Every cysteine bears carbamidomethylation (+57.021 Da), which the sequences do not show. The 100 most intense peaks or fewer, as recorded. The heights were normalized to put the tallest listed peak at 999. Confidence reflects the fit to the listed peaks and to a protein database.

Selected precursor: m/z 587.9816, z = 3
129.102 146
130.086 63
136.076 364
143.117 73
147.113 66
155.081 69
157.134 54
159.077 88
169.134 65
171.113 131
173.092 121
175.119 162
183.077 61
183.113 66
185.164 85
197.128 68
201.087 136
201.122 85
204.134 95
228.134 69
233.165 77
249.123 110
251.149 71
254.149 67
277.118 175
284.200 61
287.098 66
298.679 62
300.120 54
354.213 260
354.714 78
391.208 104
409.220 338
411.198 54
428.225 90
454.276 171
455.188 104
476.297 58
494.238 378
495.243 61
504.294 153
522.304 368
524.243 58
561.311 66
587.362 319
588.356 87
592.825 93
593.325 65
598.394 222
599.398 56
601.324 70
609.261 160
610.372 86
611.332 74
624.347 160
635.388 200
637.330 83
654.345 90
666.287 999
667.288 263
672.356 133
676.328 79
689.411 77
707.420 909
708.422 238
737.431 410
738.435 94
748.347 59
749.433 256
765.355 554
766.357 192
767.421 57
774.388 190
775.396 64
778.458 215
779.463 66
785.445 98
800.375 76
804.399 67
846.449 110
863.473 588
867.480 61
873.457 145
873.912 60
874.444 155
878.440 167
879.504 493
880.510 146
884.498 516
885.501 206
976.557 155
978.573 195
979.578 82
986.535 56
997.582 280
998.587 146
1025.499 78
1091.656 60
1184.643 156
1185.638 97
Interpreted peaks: [(175.119, "y1 +R"), (494.238, "y4 +STM"), (609.261, "y5 +N[Deamidated]"), (666.287, "y6 +G"), (765.355, "y7 +V"), (878.440, "y8 +L"), (1025.499, "y9 +F"), (428.225, "b4"), (624.347, "b6 +PV"), (737.431, "b7 +L"), (884.498, "b8 +F"), (997.582, "b9 +L"), (411.198, "b4-NH3"), (495.243, "y4+i"), (667.288, "y6+i"), (738.435, "b7+i"), (766.357, "y7+i"), (885.501, "b8+i"), (998.587, "b9+i")]
Sequence: KGNQPVLFLVGN[Deamidated]STMR
Chance of being right: 0.99
Could also be: -
Mods: deamidation on N12
Elemental formula: C77H128N22O23S
Error: -0.8 ppm
Backbone bonds with an ion: 9 of 15
Taxon: Segatella baroniae

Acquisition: Sample from Segatella baroniae B14. Sample details: strain: B14; material: cells; medium: M2-B. The digestion used trypsin. Fragmentation was carried out by HCD, with Q Exactive HF as the instrument.